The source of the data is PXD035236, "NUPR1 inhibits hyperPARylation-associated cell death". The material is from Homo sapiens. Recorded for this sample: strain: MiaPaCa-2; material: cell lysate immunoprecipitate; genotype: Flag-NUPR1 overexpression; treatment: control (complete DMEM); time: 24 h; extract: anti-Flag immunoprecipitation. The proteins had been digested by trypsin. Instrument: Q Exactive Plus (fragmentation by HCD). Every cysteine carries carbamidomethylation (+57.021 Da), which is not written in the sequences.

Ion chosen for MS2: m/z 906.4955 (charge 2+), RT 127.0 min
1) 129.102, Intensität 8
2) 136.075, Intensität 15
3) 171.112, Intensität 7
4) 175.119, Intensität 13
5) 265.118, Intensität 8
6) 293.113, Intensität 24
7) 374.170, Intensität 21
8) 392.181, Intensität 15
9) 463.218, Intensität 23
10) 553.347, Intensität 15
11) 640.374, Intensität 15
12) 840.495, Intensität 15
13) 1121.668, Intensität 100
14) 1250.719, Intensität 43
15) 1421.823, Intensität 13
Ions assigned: y1 +R 175.119 | y5 553.347 | y6 +S 640.374 | y8 +TV 840.495 | y11 +PLA 1121.668 | y12 +E 1250.719 | b2 +EY 293.113 | b3 +V 392.181 | b4 +A 463.218 | b3-18 374.170 | a2 265.118 | int VA 171.112 | Imm-Y 136.075
Top candidate: EYVAVEPLATVSPPLAR, 99%
Modifications: none; Formula: C83H134N20O25; Matched intensity: 94%; Bond coverage: 9 of 16; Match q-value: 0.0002; Source protein: Phospholipase D2 (PLD2, O14939); Residues: 877-893; Taxon: Homo sapiens; Neutral mass: 1810.976 Da; Order not shown by the fragments: E1-Y2, P7-A9, T10-V11, P13-A16